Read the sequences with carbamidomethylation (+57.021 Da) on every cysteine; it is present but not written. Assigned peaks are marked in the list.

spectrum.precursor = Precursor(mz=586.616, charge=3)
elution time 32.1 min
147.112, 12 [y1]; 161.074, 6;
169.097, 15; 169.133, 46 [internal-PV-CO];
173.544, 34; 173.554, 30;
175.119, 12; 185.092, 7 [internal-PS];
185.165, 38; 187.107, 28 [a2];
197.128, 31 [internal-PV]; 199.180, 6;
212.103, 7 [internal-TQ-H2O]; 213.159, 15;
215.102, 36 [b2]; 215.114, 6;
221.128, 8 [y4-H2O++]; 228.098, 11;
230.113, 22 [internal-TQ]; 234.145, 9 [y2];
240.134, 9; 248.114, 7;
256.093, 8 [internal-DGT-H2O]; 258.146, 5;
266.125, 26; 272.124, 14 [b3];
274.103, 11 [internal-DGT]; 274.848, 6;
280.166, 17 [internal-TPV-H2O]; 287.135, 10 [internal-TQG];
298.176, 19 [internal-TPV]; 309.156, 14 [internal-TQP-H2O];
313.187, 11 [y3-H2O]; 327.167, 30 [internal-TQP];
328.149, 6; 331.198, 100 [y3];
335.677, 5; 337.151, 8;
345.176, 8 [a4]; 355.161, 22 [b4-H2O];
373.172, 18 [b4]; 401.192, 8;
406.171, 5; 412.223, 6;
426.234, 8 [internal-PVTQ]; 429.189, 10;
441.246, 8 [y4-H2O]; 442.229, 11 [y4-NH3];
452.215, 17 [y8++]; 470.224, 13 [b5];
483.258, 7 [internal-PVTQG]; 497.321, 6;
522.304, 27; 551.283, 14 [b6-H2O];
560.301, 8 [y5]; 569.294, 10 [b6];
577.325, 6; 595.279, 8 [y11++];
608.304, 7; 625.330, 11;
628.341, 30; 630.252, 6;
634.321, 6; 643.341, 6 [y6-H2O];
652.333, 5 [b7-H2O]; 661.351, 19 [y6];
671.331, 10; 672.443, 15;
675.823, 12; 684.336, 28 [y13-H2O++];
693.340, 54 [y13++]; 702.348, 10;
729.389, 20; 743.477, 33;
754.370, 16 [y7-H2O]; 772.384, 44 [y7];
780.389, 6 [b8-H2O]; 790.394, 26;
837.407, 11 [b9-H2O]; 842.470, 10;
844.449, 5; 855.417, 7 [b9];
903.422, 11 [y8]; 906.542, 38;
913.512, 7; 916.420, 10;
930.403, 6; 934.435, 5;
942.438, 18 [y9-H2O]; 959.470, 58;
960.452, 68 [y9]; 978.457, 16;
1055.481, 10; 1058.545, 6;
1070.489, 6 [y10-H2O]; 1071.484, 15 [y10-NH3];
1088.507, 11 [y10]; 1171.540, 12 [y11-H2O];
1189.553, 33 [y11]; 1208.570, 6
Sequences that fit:
1. VDGTPVTQGME[Dehydrated]TTQPSK	0.70
2. VDGTPVTQGMET[Dehydrated]TQPSK	0.20
Precursor neutral mass: 1756.826 Da

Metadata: The sample was taken from Mus musculus. Experimental condition: material: macrophage protein extract; treatment: LPS stimulation overnight; dose: 500 ng/ml LPS; extract: immunoprecipitation with biotinylated monoclonal antibody. The protease here was trypsin. The instrument in this experiment was Orbitrap Fusion Lumos; ions were fragmented by HCD.